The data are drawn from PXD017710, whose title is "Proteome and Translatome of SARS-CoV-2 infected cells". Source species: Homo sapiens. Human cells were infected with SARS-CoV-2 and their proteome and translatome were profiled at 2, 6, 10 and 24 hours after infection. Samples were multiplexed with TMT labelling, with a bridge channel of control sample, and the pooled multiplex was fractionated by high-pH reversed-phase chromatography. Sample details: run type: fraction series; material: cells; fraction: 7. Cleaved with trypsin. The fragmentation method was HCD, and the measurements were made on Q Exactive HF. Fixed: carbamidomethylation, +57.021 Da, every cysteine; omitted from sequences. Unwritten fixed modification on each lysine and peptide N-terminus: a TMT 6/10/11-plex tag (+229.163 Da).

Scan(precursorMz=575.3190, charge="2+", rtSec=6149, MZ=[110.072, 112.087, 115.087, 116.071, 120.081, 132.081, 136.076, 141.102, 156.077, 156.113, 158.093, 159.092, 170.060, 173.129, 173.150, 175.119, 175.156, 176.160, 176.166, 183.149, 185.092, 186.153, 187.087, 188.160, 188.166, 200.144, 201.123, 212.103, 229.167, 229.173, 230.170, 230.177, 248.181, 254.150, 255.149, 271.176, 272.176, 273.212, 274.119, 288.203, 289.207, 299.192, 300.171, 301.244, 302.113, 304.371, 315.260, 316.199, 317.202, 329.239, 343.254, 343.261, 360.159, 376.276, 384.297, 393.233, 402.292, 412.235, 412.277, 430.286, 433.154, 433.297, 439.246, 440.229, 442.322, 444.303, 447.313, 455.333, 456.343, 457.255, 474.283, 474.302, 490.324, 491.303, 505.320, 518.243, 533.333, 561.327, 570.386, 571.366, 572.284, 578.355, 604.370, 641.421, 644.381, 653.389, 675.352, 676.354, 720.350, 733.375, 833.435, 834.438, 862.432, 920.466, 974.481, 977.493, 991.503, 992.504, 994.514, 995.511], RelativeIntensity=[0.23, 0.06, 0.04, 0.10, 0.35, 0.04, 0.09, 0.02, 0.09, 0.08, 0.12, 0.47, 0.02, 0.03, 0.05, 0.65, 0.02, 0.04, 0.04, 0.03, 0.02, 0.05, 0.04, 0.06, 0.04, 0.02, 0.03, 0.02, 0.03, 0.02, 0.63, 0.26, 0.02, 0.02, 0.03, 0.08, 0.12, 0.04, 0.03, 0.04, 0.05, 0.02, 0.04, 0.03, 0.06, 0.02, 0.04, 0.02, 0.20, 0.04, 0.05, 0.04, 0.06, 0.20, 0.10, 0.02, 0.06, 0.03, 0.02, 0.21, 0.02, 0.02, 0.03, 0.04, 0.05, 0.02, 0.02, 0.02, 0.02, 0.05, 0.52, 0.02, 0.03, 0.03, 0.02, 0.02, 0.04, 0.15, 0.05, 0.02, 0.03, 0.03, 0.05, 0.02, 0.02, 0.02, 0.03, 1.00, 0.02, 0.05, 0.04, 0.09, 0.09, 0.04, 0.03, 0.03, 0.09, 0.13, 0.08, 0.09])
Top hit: SLMDWIR
Match probability: 99%
Mods: only the fixed ones; Chemical formula: C49[13C]4H85N12[15N]O13S; Monoisotopic mass: 1148.6215 Da; Precursor mass error: +1.7 ppm; Explained intensity: 58%; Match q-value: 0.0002; Protein's organism: Homo sapiens; Residues whose order the peaks leave open: none
Fragment matches: 676.354 is b4, 175.119 is y1, 230.170 is whole tag, 474.283 is y3, 159.092 is immonium W, 430.286 is b2, 317.202 is b1, 561.327 is b3, 158.093 is y1-NH3, 272.176 is internal-WI-CO, 834.438 is a5, 862.432 is b5, 271.176 is y2-NH3, 302.113 is internal-DW, 112.087 is immonium R-NH3, 402.292 is a2, 360.159 is internal-LMD, 457.255 is y3-NH3, 289.207 is a1, 288.203 is y2, 300.171 is internal-WI, 533.333 is a3, 833.435 is y6, 274.119 is internal-DW-CO, 572.284 is y4-NH3, 433.154 is internal-MDW, 720.350 is y5, 412.277 is b2-H2O